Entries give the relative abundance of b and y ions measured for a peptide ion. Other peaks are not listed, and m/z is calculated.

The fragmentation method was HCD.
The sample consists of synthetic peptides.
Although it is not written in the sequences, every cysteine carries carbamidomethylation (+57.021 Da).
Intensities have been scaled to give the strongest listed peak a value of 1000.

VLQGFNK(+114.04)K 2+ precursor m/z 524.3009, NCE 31
moz = 147.113 | rel_int = 50 | ann = y1
moz = 213.160 | rel_int = 340 | ann = b2
moz = 341.218 | rel_int = 70 | ann = b3
moz = 389.251 | rel_int = 160 | ann = y2
moz = 398.240 | rel_int = 20 | ann = b4
moz = 418.225 | rel_int = 130 | ann = y6++
moz = 451.248 | rel_int = 10 | ann = b7++
moz = 474.767 | rel_int = 130 | ann = y7++
moz = 503.294 | rel_int = 180 | ann = y3
moz = 650.362 | rel_int = 180 | ann = y4
moz = 707.383 | rel_int = 1000 | ann = y5
moz = 835.442 | rel_int = 470 | ann = y6
moz = 948.526 | rel_int = 110 | ann = y7

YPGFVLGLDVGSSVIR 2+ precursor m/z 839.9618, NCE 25
moz = 318.145 | rel_int = 91 | ann = b3
moz = 465.213 | rel_int = 273 | ann = b4
moz = 564.282 | rel_int = 455 | ann = b5
moz = 618.357 | rel_int = 273 | ann = y6
moz = 677.366 | rel_int = 455 | ann = b6
moz = 717.425 | rel_int = 273 | ann = y7
moz = 734.387 | rel_int = 91 | ann = b7
moz = 758.430 | rel_int = 636 | ann = y15++
moz = 832.452 | rel_int = 455 | ann = y8
moz = 847.471 | rel_int = 182 | ann = b8
moz = 945.536 | rel_int = 182 | ann = y9
moz = 962.498 | rel_int = 91 | ann = b9
moz = 1002.558 | rel_int = 1000 | ann = y10
moz = 1115.642 | rel_int = 727 | ann = y11
moz = 1214.710 | rel_int = 364 | ann = y12
moz = 1418.800 | rel_int = 182 | ann = y14

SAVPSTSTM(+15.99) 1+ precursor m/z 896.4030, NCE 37
moz = 159.076 | rel_int = 210 | ann = b2
moz = 166.053 | rel_int = 830 | ann = y1
moz = 258.145 | rel_int = 190 | ann = b3
moz = 267.101 | rel_int = 1000 | ann = y2
moz = 354.133 | rel_int = 320 | ann = y3
moz = 455.181 | rel_int = 160 | ann = y4
moz = 542.213 | rel_int = 80 | ann = y5
moz = 639.265 | rel_int = 610 | ann = y6
moz = 738.334 | rel_int = 30 | ann = y7

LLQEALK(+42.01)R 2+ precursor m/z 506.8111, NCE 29
moz = 175.119 | rel_int = 100 | ann = y1
moz = 227.175 | rel_int = 320 | ann = b2
moz = 265.176 | rel_int = 80 | ann = y4++
moz = 345.224 | rel_int = 310 | ann = y2
moz = 355.234 | rel_int = 130 | ann = b3
moz = 393.727 | rel_int = 220 | ann = y6++
moz = 450.269 | rel_int = 100 | ann = y7++
moz = 458.309 | rel_int = 290 | ann = y3
moz = 484.277 | rel_int = 40 | ann = b4
moz = 529.346 | rel_int = 550 | ann = y4
moz = 555.314 | rel_int = 30 | ann = b5
moz = 658.388 | rel_int = 830 | ann = y5
moz = 786.447 | rel_int = 1000 | ann = y6
moz = 899.531 | rel_int = 150 | ann = y7

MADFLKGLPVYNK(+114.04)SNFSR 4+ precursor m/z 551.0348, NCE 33
moz = 175.119 | rel_int = 90 | ann = y1
moz = 203.085 | rel_int = 170 | ann = b2
moz = 262.151 | rel_int = 170 | ann = y2
moz = 318.112 | rel_int = 110 | ann = b3
moz = 409.219 | rel_int = 230 | ann = y3
moz = 426.720 | rel_int = 90 | ann = y6++
moz = 465.180 | rel_int = 50 | ann = b4
moz = 483.741 | rel_int = 120 | ann = y7++
moz = 523.262 | rel_int = 420 | ann = y4
moz = 565.273 | rel_int = 200 | ann = y8++
moz = 578.264 | rel_int = 40 | ann = b5
moz = 610.294 | rel_int = 1000 | ann = y5
moz = 663.333 | rel_int = 480 | ann = y10++
moz = 667.018 | rel_int = 60 | ann = y16+++
moz = 706.359 | rel_int = 40 | ann = b6
moz = 763.381 | rel_int = 160 | ann = b7
moz = 812.434 | rel_int = 70 | ann = y13++
moz = 852.432 | rel_int = 220 | ann = y6
moz = 876.465 | rel_int = 150 | ann = b8
moz = 966.475 | rel_int = 360 | ann = y7
moz = 1129.538 | rel_int = 290 | ann = y8
moz = 1228.607 | rel_int = 60 | ann = y9
moz = 1325.660 | rel_int = 40 | ann = y10

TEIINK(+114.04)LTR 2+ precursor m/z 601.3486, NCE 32
moz = 175.119 | rel_int = 120 | ann = y1
moz = 231.098 | rel_int = 920 | ann = b2
moz = 276.167 | rel_int = 120 | ann = y2
moz = 344.182 | rel_int = 320 | ann = b3
moz = 389.251 | rel_int = 220 | ann = y3
moz = 429.761 | rel_int = 30 | ann = y6++
moz = 486.303 | rel_int = 100 | ann = y7++
moz = 631.389 | rel_int = 210 | ann = y4
moz = 745.432 | rel_int = 960 | ann = y5
moz = 858.516 | rel_int = 1000 | ann = y6
moz = 971.600 | rel_int = 650 | ann = y7

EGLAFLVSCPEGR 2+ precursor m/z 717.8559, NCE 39
moz = 175.119 | rel_int = 210 | ann = y1
moz = 187.071 | rel_int = 470 | ann = b2
moz = 232.140 | rel_int = 370 | ann = y2
moz = 300.155 | rel_int = 380 | ann = b3
moz = 371.193 | rel_int = 110 | ann = b4
moz = 458.236 | rel_int = 340 | ann = y4
moz = 459.229 | rel_int = 20 | ann = y8++
moz = 518.261 | rel_int = 40 | ann = b5
moz = 618.266 | rel_int = 220 | ann = y5
moz = 705.298 | rel_int = 980 | ann = y6
moz = 804.367 | rel_int = 1000 | ann = y7
moz = 917.451 | rel_int = 820 | ann = y8
moz = 1064.519 | rel_int = 650 | ann = y9
moz = 1135.556 | rel_int = 300 | ann = y10